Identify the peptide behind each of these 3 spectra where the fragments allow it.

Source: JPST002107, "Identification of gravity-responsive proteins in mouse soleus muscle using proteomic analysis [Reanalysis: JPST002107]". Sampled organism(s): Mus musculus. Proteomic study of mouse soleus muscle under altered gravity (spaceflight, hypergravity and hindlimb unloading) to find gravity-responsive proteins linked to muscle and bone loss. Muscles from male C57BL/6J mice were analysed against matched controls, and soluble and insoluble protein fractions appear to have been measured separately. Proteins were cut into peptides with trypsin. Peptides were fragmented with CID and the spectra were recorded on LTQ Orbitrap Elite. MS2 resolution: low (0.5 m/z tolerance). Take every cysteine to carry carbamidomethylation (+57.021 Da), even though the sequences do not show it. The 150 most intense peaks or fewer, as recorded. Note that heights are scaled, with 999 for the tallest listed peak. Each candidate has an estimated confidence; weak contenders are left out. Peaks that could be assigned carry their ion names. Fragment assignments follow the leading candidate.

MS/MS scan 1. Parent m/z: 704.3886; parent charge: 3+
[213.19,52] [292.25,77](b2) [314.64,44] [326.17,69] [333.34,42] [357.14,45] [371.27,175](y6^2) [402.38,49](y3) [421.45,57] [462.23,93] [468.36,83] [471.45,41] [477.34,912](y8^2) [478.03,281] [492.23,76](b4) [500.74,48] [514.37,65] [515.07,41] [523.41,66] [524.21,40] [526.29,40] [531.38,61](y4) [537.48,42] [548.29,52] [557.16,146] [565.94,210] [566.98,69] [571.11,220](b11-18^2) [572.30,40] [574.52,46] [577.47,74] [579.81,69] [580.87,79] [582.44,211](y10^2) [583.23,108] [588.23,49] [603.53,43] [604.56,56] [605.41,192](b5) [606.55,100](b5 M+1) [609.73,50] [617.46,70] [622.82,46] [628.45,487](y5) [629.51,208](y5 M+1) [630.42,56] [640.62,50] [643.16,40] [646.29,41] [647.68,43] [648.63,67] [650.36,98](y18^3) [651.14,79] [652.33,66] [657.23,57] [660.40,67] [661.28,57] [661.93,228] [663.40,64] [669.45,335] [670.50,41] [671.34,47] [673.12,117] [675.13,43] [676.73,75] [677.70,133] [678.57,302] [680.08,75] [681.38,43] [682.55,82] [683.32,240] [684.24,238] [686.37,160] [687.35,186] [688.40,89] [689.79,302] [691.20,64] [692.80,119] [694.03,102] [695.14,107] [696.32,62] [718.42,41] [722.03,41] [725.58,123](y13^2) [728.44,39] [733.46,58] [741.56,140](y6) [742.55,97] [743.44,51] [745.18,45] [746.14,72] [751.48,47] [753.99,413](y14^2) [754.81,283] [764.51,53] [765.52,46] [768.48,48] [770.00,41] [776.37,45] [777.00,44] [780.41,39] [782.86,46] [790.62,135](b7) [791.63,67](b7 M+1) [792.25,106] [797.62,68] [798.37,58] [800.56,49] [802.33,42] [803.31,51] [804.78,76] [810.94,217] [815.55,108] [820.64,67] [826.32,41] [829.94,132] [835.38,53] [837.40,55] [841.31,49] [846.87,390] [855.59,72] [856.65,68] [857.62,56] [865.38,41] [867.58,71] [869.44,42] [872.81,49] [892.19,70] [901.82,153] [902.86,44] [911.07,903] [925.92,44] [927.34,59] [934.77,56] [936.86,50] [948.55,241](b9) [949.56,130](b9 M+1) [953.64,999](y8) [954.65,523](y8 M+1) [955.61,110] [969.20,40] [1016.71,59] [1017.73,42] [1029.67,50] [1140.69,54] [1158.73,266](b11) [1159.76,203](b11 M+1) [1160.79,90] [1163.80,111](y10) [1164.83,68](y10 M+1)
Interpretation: YKEAIGQGTPIPDLPEVKR, 99%
Chemical formula: C95H155N25O29
Order not fixed by the main ion series: E3-A4, G8-T9, P10-I11, P12-D13, V17-R19

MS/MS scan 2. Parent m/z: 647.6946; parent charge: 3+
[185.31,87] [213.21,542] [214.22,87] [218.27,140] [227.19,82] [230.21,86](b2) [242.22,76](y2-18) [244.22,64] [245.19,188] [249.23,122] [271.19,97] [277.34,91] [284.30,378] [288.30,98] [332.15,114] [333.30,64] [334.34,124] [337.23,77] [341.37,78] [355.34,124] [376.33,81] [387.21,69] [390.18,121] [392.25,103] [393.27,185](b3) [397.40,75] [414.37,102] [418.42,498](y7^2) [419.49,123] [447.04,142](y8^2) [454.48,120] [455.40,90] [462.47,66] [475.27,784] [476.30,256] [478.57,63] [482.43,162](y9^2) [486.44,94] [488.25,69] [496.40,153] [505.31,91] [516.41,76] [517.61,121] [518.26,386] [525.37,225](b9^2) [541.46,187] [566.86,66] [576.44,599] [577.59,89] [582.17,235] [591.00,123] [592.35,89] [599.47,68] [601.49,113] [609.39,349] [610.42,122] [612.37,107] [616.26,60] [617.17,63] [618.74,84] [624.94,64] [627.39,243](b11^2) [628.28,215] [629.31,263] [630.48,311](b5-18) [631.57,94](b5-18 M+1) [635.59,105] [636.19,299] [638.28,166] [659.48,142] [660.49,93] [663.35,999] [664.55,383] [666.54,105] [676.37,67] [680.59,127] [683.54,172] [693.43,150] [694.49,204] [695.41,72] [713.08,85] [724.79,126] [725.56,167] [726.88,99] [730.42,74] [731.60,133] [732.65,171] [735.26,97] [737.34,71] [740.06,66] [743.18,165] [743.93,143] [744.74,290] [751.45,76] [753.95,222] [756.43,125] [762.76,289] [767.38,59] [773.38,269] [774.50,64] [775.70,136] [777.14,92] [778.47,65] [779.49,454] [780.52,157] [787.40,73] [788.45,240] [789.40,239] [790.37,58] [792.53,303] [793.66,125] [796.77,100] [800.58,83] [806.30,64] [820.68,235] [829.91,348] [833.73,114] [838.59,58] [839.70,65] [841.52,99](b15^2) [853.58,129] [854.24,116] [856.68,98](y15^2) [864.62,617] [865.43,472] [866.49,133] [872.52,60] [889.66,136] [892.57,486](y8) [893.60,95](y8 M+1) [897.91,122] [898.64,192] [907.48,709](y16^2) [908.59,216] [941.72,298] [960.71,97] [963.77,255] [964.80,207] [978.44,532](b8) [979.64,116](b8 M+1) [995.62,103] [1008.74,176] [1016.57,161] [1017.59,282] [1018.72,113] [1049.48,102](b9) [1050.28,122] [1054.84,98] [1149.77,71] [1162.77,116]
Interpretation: KTYRVNESAGFLFAPIK, 95%
Chemical formula: C91H141N23O24
Order not fixed by the main ion series: R4-S8, L12-P15, I16-K17

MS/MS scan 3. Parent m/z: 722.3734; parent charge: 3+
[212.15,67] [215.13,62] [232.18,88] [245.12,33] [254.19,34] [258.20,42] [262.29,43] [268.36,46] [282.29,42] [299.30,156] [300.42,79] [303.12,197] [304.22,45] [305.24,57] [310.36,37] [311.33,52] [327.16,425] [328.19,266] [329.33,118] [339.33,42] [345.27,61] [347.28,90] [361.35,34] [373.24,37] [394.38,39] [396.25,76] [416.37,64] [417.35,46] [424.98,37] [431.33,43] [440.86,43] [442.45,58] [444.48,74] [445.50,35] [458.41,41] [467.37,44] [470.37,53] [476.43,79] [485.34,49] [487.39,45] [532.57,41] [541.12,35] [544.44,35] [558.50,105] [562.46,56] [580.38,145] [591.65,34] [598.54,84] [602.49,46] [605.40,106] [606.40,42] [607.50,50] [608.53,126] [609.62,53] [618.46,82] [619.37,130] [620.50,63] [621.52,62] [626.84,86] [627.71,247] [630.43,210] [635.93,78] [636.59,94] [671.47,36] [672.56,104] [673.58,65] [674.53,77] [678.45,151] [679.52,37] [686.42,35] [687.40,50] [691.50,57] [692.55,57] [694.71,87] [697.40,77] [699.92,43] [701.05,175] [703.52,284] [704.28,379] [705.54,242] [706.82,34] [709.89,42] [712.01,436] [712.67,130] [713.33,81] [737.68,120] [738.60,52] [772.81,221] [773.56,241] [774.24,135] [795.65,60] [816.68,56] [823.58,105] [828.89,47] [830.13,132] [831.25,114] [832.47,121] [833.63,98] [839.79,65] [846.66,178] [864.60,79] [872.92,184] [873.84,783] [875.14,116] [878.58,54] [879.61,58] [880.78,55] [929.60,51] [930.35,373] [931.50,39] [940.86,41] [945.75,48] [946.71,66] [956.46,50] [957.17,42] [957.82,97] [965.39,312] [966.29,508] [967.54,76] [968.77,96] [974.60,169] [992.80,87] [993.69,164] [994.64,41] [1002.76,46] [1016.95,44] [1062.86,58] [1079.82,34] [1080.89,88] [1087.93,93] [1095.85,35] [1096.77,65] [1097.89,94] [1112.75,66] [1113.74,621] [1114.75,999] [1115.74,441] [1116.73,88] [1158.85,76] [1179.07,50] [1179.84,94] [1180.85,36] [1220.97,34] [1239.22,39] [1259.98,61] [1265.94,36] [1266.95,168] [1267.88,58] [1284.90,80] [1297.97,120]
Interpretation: not identified